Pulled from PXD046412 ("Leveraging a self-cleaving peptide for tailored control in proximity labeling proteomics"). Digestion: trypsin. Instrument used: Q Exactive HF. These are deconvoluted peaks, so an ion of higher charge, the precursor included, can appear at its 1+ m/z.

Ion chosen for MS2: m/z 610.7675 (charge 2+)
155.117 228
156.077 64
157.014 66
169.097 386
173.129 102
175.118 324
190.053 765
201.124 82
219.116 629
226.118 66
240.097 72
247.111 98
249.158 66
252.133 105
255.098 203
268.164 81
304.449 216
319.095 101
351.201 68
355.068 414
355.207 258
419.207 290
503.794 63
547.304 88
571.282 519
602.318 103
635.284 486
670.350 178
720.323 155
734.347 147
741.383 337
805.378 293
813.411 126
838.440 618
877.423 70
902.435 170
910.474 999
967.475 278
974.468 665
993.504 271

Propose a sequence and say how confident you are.
(+42.01)-M(+15.99)EPAVSEPM(+15.99)R, confident, 99%

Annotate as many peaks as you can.
175.118 = y1, 190.053 = b1, 255.098 = b2-64, 268.164 = internal PAV, 319.095 = b2, 355.207 = y3-64, 419.207 = y3, 571.282 = y5-64, 635.284 = y5, 670.350 = y6-64, 734.347 = y6, 741.383 = y7-64, 805.378 = y7, 838.440 = y8-64, 902.435 = y8

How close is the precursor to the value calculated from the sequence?
The m/z should be 610.7679 in theory, so the error is -0.7 ppm.

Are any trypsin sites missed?
Count: 0.